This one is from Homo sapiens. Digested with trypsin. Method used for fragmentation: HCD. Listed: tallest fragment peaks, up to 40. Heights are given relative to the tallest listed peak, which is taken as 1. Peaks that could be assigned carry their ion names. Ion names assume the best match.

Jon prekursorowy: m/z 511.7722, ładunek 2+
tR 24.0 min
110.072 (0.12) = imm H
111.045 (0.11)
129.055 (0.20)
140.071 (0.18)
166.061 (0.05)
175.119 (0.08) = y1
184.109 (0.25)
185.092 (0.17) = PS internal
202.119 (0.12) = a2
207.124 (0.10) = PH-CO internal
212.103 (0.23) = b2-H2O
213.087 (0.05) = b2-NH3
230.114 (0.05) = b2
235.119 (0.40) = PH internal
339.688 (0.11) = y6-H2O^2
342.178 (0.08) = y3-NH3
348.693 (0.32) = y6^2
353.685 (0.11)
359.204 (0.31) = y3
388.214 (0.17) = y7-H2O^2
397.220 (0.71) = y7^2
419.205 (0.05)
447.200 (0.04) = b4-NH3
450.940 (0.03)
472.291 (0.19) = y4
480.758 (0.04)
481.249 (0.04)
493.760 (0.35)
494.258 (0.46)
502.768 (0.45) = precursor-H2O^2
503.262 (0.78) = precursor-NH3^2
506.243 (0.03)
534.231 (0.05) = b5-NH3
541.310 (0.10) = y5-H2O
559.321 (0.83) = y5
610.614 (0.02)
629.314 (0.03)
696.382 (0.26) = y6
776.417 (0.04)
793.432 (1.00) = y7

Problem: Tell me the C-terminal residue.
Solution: Arginine, written R.

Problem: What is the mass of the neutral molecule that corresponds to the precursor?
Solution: In daltons, 1021.530, from (m/z − 1.00728) × 2.

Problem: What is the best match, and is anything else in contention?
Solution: QTPHSLPSR
Assignment confidence: 99%
Close rivals: none in contention

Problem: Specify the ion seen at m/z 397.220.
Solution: The signal at m/z 397.220 corresponds to y7^2, namely the last 7 residues (PHSLPSR), charge 2+.

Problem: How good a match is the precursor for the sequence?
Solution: Computed m/z 511.7725, giving -0.6 ppm error.